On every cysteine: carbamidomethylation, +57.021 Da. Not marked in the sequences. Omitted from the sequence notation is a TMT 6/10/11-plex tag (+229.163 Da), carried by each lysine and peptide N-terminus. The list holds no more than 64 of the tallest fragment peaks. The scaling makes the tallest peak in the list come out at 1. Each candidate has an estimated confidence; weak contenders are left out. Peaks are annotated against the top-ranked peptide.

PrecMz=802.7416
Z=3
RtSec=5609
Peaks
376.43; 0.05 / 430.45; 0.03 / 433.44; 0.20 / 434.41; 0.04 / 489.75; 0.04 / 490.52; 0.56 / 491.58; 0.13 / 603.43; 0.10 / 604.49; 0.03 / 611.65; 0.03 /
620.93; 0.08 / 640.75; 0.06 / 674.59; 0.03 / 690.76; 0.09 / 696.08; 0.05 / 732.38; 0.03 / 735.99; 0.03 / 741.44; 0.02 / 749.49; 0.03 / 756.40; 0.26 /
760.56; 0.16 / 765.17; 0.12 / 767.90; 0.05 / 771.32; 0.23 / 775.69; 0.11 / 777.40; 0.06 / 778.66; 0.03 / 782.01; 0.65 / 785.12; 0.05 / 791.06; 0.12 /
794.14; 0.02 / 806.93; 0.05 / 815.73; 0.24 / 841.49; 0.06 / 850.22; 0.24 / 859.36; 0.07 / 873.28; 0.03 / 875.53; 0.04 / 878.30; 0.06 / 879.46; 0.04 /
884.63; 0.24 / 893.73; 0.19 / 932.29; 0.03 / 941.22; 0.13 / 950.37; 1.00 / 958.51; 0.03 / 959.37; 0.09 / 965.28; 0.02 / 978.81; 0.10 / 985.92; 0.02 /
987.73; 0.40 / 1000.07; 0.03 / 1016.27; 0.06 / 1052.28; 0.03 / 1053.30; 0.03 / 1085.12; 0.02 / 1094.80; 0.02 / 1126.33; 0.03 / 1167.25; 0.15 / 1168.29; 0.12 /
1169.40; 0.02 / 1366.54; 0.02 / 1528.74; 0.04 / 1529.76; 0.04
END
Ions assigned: {"y1": 376.43, "y2": 433.44, "y2 M+1": 434.41, "y3": 490.52, "y3 M+1": 491.58, "y4": 603.43, "y4 M+1": 604.49, "b10-H2O++": 674.59, "y5": 690.76, "b4": 749.49, "y6-NH3": 760.56, "b11++": 765.17, "y6": 777.40, "b12++": 815.73, "b13-H2O++": 850.22, "b14-H2O++": 893.73, "b15++": 959.37, "b16-H2O++": 978.81, "b16++": 987.73, "b17++": 1016.27, "b11": 1528.74, "b11 M+1": 1529.76}
Candidate: YLQDDTSDPTYTSSLGGK
ID confidence: almost certain, 99%
Competing matches: n/a
Elemental formula: C99[13C]8H166N22[15N]2O38
Calculated mass: 2405.2004 Da
Error: +1.1 ppm
Matched intensity: 42%
Backbone bonds with an ion: 8 of 17
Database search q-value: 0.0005
Measured neutral mass: 2405.203 Da
Residues whose order the peaks leave open: Y1-D4, D5-Y11

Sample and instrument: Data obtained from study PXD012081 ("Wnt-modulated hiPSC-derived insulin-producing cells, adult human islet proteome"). The sample is from Homo sapiens. Sample conditions: run type: fraction series; material: hiPSC-derived pancreatic endocrine cells and adult pancreatic islets (mixed in TMT pool); extract: basic pH reversed-phase peptide fraction. The digest was prepared with trypsin. Which instrument and fragmentation? Orbitrap Fusion and CID. Expect fragment mass errors of up to 0.5 m/z.